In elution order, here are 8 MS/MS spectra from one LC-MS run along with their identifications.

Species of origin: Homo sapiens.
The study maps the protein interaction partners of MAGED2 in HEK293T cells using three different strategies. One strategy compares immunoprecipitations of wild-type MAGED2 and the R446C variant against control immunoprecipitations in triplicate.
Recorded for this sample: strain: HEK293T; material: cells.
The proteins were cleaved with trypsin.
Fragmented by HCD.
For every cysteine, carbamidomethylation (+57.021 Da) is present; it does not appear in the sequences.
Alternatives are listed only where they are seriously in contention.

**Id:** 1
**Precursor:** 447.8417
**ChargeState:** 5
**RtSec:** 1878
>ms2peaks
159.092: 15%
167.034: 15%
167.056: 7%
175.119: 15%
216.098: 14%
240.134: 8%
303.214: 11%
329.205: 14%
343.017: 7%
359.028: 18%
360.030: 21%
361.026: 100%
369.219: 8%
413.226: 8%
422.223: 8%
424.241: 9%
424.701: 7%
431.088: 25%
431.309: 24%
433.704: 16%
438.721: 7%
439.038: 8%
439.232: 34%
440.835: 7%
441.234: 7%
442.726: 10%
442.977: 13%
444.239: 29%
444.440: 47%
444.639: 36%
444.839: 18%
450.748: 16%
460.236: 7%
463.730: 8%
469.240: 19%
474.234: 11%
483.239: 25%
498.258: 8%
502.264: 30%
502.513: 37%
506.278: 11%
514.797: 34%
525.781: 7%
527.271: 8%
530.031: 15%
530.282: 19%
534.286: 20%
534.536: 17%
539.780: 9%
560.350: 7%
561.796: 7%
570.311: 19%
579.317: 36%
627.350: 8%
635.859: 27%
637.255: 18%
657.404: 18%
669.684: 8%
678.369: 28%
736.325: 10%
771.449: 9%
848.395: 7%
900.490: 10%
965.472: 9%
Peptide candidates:
1) TKDRDYSVLEKENPEKRK (near certain)
Modified residues: none | Chemical formula: C95H159N29O33 | Theoretical neutral mass: 2234.1655 Da | Organism: Homo sapiens | Neutral mass: 2234.172 Da
Fragment ions:
303.214,y(2) +RK
431.309,y(3) +K
560.350,y(4) +E
657.404,y(5) +P
329.205,y(5)++
771.449,y(6) +N
900.490,y(7) +E
450.748,y(7)++
514.797,y(8)++ +K
579.317,y(9)++ +E
635.859,y(10)++ +L
424.241,y(10)+++
433.704,b(7)++
965.472,b(8) +V
483.239,b(8)++
539.780,b(9)++ +L
506.278,y(8)-NH3++
570.311,y(9)-H2O++
627.350,y(10)-NH3++
848.395,b(7)-H2O
424.701,b(7)-H2O++
474.234,b(8)-H2O++
444.239,parent-H2O^5
444.440,parent-NH3^5
469.240,int. KENP
444.639,parent-NH3^5 isotope
444.839,parent-NH3^5 2nd isotope

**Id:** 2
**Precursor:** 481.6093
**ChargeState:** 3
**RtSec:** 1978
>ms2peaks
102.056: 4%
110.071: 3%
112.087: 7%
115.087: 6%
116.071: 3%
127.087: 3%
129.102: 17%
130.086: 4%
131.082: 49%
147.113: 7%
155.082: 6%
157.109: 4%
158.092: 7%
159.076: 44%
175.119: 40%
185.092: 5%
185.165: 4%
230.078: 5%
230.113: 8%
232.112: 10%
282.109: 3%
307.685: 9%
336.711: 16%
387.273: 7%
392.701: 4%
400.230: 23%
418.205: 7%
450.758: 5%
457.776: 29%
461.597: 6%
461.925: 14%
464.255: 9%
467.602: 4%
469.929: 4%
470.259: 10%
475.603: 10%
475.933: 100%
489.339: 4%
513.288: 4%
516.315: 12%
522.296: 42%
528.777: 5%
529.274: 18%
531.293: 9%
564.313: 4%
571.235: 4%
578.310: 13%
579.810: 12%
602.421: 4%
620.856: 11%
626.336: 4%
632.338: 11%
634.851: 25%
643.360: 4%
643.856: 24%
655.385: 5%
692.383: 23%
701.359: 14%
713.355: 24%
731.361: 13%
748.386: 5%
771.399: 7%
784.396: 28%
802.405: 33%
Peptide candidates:
1) RKDEIEREVLR (near certain)
Modified residues: none | Chemical formula: C60H107N21O20 | Theoretical neutral mass: 1441.8001 Da | Organism: Homo sapiens | Neutral mass: 1441.806 Da
Fragment ions:
175.119,y(1) +R
387.273,y(3) +VL
516.315,y(4) +E
336.711,y(5)++ +R
457.776,y(7)++ +IE
522.296,y(8)++ +E
579.810,y(9)++ +D
643.856,y(10)++ +K
400.230,b(3) +RKD
529.274,b(4) +E
771.399,b(6) +IE
464.255,b(7)++ +R
528.777,b(8)++ +E
578.310,b(9)++ +V
634.851,b(10)++ +L
157.109,y(1)-H2O
158.092,y(1)-NH3
655.385,y(5)-NH3
513.288,y(8)-H2O++
626.336,b(10)-NH3++
475.603,parent-H2O+++
475.933,parent-NH3+++
102.056,Imm-E
112.087,Imm-R-NH3

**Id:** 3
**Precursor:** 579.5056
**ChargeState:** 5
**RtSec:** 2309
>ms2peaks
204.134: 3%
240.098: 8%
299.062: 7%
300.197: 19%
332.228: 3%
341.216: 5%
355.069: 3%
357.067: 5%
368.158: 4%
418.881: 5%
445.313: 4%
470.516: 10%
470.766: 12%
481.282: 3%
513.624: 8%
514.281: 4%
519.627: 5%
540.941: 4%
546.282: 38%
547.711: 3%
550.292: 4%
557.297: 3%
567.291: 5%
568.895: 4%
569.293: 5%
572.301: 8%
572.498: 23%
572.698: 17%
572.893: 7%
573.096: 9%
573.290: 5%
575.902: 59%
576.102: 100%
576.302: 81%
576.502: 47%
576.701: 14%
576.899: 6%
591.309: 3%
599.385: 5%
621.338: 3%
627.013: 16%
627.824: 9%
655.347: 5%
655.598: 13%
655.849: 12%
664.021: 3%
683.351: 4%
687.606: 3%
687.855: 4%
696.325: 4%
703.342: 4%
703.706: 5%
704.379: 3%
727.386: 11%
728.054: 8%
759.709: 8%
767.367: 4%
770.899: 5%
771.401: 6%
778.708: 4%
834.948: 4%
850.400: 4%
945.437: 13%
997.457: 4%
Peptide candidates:
1) EQQKAEATEPLKSAKPGQEEDGPLKGK (very likely)
Modified residues: none | Chemical formula: C123H205N35O45 | Theoretical neutral mass: 2892.4829 Da | Organism: Homo sapiens | Neutral mass: 2892.492 Da
Fragment ions:
204.134,y(2) +GK
332.228,y(3) +K
445.313,y(4) +L
599.385,y(6) +GP
300.197,y(6)++
627.824,y(12)++
418.881,y(12)+++
727.386,y(14)++ +AK
770.899,y(15)++ +S
834.948,y(16)++ +K
627.013,y(18)+++ +PL
703.706,y(20)+++ +TE
683.351,y(13)-NH3++
240.098,b(2)-H2O
368.158,b(3)-H2O
567.291,b(5)-H2O
696.325,b(6)-H2O
767.367,b(7)-H2O
997.457,b(9)-H2O
575.902,parent-H2O^5
576.102,parent-NH3^5
576.302,parent-NH3^5 isotope
576.502,parent-NH3^5 2nd isotope
576.701,parent-NH3^5 3rd isotope
771.401,y(15)++ isotope

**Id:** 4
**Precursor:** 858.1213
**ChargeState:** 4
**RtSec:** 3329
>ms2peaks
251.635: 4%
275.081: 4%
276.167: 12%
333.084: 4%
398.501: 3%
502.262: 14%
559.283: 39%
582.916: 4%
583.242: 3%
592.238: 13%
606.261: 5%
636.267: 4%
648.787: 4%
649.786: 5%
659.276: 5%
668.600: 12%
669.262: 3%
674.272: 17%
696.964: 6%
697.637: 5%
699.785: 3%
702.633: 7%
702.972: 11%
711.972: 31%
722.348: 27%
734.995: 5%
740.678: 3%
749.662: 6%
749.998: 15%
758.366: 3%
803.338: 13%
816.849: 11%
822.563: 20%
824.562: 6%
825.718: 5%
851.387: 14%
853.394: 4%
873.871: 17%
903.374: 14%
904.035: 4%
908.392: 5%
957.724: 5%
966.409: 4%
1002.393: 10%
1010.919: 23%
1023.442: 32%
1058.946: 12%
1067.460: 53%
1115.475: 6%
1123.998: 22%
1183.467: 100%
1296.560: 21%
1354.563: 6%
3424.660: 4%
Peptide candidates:
1) KKKDKDDDGGEDDDANCNLICGDEYGPETR (very likely)
Modified residues: only the fixed ones | Chemical formula: C136H213N41O59S2 | Theoretical neutral mass: 3428.4369 Da | Organism: Homo sapiens | Neutral mass: 3428.456 Da
Fragment ions:
276.167,y(2) +TR
502.262,y(4) +PE
251.635,y(4)++
559.283,y(5) +G
722.348,y(6) +Y
851.387,y(7) +E
966.409,y(8) +D
1023.442,y(9) +G
1183.467,y(10) +C
592.238,y(10)++
1296.560,y(11) +I
648.787,y(11)++
816.849,b(15)++
873.871,b(16)++ +N
582.916,b(16)+++
636.267,b(17)+++ +C
1010.919,b(18)++ +N
674.272,b(18)+++
1067.460,b(19)++ +L
711.972,b(19)+++
1123.998,b(20)++ +I
749.662,b(20)+++
1354.563,b(24)++
903.374,b(24)+++
957.724,b(25)+++ +Y
583.242,y(10)-H2O++
1002.393,b(18)-NH3++
1058.946,b(19)-NH3++
1115.475,b(20)-NH3++
275.081,int. NC
333.084,int. CGD
749.998,b(20)+++ isotope

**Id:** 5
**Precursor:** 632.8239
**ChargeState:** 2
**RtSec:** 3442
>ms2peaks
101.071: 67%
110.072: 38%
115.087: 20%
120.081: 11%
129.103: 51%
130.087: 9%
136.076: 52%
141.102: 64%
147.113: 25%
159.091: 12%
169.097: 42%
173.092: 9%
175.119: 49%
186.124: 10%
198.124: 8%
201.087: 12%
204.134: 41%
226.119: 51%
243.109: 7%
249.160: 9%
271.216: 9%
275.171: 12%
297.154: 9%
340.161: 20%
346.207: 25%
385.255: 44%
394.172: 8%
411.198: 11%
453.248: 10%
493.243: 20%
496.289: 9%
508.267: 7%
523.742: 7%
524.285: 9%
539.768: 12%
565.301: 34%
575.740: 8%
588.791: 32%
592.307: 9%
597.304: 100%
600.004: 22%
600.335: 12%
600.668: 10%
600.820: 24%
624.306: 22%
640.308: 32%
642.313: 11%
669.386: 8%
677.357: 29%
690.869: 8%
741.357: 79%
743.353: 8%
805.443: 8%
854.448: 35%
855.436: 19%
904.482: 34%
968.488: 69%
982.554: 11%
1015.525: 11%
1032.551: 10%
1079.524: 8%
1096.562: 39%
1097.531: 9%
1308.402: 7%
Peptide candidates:
1) APQNLTFM(ox)AAGK (near certain)
Modified residues: oxidation on M8 | Chemical formula: C55H89N15O17S | Theoretical neutral mass: 1263.6282 Da | Organism: Homo sapiens | Neutral mass: 1263.633 Da
Fragment ions:
147.113,y(1) +K
204.134,y(2) +G
275.171,y(3) +A
346.207,y(4) +A
493.243,y(5) +M(ox)
640.308,y(6) +F
741.357,y(7) +T
854.448,y(8) +L
968.488,y(9) +N
1096.562,y(10) +Q
597.304,y(11)++ +P
169.097,b(2) +AP
297.154,b(3) +Q
411.198,b(4) +N
524.285,b(5) +L
129.103,y(1)-H2O
130.087,y(1)-NH3
186.124,y(2)-H2O
677.357,y(7)-CH4SO
904.482,y(9)-CH4SO
1032.551,y(10)-CH4SO
1079.524,y(10)-NH3
539.768,y(10)-H2O++
565.301,y(11)-CH4SO++
588.791,y(11)-NH3++
394.172,b(4)-NH3
855.436,b(8)-CH4SO
141.102,a(2)
496.289,a(5)
600.820,parent-CH4SO++
624.306,parent-NH3++
198.124,int. PQ-CO
226.119,int. PQ
243.109,int. QN
340.161,int. PQN
453.248,int. PQNL
101.071,Imm-Q
120.081,Imm-F

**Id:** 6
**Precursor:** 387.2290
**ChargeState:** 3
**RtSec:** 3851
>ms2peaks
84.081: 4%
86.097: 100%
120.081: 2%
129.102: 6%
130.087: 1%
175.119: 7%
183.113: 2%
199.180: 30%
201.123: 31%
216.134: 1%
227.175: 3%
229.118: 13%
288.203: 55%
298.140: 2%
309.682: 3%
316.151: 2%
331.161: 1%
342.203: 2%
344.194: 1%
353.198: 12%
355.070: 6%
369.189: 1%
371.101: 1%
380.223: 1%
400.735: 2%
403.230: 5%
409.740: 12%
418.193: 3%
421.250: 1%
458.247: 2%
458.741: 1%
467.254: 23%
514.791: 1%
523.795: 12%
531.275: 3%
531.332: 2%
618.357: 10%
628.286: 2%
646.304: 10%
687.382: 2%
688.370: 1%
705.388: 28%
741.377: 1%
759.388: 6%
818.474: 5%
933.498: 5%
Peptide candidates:
1) LIDLSSKDIR (near certain)
Modified residues: none | Chemical formula: C50H90N14O17 | Theoretical neutral mass: 1158.6608 Da | Organism: Homo sapiens | Neutral mass: 1158.665 Da
Fragment ions:
175.119,y(1) +R
288.203,y(2) +I
403.230,y(3) +D
618.357,y(5) +SK
309.682,y(5)++
705.388,y(6) +S
353.198,y(6)++
818.474,y(7) +L
409.740,y(7)++
933.498,y(8) +D
467.254,y(8)++
523.795,y(9)++ +I
227.175,b(2) +LI
342.203,b(3) +D
687.382,y(6)-H2O
344.194,y(6)-H2O++
400.735,y(7)-H2O++
458.247,y(8)-H2O++
458.741,y(8)-NH3++
514.791,y(9)-H2O++
199.180,a(2)
183.113,int. LS-H2O
201.123,int. LS
216.134,int. SK
229.118,int. ID
298.140,int. DLS-H2O
316.151,int. DLS
331.161,int. SKD
418.193,int. SSKD
84.081,Imm-K-NH3
86.097,Imm-L/I

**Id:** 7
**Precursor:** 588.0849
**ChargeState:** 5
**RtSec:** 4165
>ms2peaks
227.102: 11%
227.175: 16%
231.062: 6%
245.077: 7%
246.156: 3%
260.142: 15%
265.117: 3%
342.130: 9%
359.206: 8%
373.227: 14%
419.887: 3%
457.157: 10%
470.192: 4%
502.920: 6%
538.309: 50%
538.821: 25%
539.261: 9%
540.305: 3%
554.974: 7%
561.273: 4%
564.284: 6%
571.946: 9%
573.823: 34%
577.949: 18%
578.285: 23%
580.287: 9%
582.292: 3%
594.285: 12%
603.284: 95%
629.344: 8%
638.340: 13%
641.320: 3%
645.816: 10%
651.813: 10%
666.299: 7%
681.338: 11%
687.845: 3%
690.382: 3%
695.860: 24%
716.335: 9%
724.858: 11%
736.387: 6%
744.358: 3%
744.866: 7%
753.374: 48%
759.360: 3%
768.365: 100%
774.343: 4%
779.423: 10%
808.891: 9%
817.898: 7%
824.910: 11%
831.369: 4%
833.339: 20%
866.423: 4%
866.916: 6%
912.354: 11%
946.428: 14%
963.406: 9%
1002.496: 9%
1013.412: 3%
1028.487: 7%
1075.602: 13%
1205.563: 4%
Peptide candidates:
1) MKLPEHPEGGEPEDDEAPAKGKFNWK (very likely)
Modified residues: none | Chemical formula: C130H194N34O42S | Theoretical neutral mass: 2935.3811 Da | Organism: Homo sapiens | Neutral mass: 2935.388 Da
Fragment ions:
779.423,y(6)
1075.602,y(9) +PAK
538.309,y(9)++
359.206,y(9)+++
573.823,y(10)++ +A
638.340,y(11)++ +E
695.860,y(12)++ +D
753.374,y(13)++ +D
817.898,y(14)++ +E
866.423,y(15)++ +P
577.949,y(15)+++
260.142,b(2) +MK
373.227,b(3) +L
736.387,b(6) +PEH
1205.563,b(11)
603.284,b(11)++
651.813,b(12)++ +P
716.335,b(13)++ +E
831.369,b(15)++ +DD
629.344,y(11)-H2O++
744.358,y(13)-H2O++
744.866,y(13)-NH3++
808.891,y(14)-H2O++
582.292,b(5)-NH3
594.285,b(11)-H2O++
227.102,int. PE
231.062,int. DD
245.077,int. ED
342.130,int. PED
457.157,int. PEDD
470.192,int. PEGGE
578.285,y(15)+++ isotope

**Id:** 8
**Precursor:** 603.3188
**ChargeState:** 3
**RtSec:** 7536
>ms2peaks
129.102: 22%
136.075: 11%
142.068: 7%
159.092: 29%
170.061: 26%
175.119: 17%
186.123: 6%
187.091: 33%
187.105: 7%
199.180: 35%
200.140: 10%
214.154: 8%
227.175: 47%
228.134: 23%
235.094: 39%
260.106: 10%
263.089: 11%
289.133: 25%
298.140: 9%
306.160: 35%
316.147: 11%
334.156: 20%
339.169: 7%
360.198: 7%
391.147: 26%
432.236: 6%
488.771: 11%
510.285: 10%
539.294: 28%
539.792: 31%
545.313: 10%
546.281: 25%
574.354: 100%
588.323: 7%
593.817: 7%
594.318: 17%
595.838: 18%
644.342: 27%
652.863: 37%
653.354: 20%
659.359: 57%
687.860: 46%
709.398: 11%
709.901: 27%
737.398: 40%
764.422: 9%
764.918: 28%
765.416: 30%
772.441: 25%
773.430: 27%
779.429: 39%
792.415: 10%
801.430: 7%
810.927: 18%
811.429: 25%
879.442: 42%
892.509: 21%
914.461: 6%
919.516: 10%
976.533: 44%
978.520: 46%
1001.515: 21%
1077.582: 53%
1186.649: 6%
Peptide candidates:
1) MMQINLTGFLNGKNAR (near certain)
Modified residues: none | Chemical formula: C77H130N24O22S2 | Theoretical neutral mass: 1806.9233 Da | Organism: Homo sapiens | Neutral mass: 1806.935 Da
Fragment ions:
175.119,y(1) +R
360.198,y(3) +NA
545.313,y(5) +GK
659.359,y(6) +N
772.441,y(7) +L
919.516,y(8) +F
976.533,y(9) +G
488.771,y(9)++
1077.582,y(10) +T
539.294,y(10)++
595.838,y(11)++ +L
652.863,y(12)++ +N
709.398,y(13)++ +I
773.430,y(14)++ +Q
263.089,b(2) +MM
391.147,b(3) +Q
644.342,y(12)-NH3++
764.422,y(14)-H2O++
764.918,y(14)-NH3++
235.094,a(2)
539.792,y(10)++ isotope
765.416,y(14)-NH3++ isotope